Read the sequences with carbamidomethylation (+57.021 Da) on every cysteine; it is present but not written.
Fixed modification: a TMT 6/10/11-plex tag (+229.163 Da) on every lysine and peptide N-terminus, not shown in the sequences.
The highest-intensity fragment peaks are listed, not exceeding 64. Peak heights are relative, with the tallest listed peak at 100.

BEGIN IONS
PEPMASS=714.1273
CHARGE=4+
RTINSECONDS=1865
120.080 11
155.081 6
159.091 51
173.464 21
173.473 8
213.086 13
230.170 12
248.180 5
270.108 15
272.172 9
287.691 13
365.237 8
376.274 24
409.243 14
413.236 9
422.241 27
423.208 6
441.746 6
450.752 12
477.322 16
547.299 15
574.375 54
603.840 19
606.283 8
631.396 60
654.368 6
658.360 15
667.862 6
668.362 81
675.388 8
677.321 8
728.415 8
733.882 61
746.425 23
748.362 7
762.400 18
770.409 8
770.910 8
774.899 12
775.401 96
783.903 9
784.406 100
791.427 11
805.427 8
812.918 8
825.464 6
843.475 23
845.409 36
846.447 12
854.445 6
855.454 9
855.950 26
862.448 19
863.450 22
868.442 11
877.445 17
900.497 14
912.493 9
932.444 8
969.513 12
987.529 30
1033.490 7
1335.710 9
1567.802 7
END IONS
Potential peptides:
1. DKDFELEMTWISGPDGPTK, probability 0.99
Error: -2.6 ppm | Share of listed intensity explained: 71% | Order not fixed by the main ion series: D1-D3, F4-E5
Peak annotations:
imm F	120.080
internal-GP	155.081
imm W	159.091
internal-PD	213.086
cleaved tag	230.170
internal-GPD	270.108
y3++	287.691
y1+	376.274
b3++	409.243
y6-H2O++	413.236
y6++	422.241
y7-H2O++	441.746
y7++	450.752
y2+	477.322
b5++	547.299
y3+	574.375
b6++	603.840
y4+	631.396
b7++	668.362
y5-H2O+	728.415
b8++	733.882
y5+	746.425
b9-H2O++	775.401
b9++	784.406
y6-H2O+	825.464
y6+	843.475
b10-H2O++	868.442
b10++	877.445
y7+	900.497
y8-H2O+	969.513
y8+	987.529
b7+	1335.710
b9+	1567.802

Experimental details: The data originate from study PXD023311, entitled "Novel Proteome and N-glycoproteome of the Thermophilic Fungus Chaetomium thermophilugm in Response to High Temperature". The sample was obtained from Thermochaetoides thermophila. Recorded for this sample: strain: CGMCC 3.17990; material: mycelium; medium: CCM medium; time: 3 days growth; temperature: 30, 50 and 55 °C mixed in one TMT set; fraction: 16. The proteins were cleaved with trypsin. The spectra come from Q Exactive Plus, and fragmentation was by HCD.